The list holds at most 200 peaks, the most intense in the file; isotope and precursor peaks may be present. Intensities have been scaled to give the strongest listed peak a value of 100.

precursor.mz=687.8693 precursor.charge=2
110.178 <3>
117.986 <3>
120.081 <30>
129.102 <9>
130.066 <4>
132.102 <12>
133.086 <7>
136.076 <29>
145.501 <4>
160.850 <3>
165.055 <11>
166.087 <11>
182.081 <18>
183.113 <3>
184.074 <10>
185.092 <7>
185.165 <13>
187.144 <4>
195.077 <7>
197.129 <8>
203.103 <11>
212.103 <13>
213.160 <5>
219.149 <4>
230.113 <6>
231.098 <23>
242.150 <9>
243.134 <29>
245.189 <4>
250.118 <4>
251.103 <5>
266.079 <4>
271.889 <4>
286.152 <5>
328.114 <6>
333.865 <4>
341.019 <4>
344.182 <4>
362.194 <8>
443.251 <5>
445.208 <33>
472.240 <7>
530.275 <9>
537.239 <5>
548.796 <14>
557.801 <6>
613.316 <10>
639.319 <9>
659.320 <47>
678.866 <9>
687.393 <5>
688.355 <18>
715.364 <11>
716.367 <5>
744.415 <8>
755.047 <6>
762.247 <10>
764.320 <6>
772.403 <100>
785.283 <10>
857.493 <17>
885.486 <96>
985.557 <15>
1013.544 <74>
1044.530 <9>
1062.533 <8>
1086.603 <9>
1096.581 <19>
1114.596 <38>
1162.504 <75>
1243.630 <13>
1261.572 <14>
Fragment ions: 132.10 = y_1, 362.19 = y_3, 286.15 = b_2, 530.28 = b_4, 659.32 = b_5, 772.40 = b_6, 885.49 = b_7, 443.25 = b_7++, 1013.54 = b_8, 1114.60 = b_9, 557.80 = b_9++, 1243.63 = b_10, 243.13 = y_2-H2O, 344.18 = y_3-H2O, 472.24 = y_4-H2O, 1096.58 = b_9-H2O, 548.80 = b_9-H2O++, 613.32 = b_10-H2O++, 857.49 = a_7, 985.56 = a_8, 1086.60 = a_9, 678.87 = prec-H2O++, 203.10 = int. TE-CO, 212.10 = int. QT-H2O, 230.11 = int. QT, 231.10 = int. TE, 242.15 = int. LQ
Candidates, best first:
- REIMEILQTEL (confidence 99%)
Precursor error: +1.2 ppm
Bond coverage: 8 of 10
From protein: GRIP and coiled-coil domain-containing protein 2 (GCC2, Q8IWJ2)
Order taken from the database: R1-E2, I3-M4

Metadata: The specimen is from Homo sapiens. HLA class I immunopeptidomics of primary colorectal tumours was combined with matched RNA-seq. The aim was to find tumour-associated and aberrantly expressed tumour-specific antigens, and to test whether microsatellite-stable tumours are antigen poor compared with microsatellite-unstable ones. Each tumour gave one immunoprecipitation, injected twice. The sample: material: primary tumor tissue (large intestine); clinical group: colorectal adenocarcinoma; extract: HLA class I peptides (W6/32 immunoprecipitation). Protease treatment was omitted before the peptides were measured. Instrument = Orbitrap Ascend.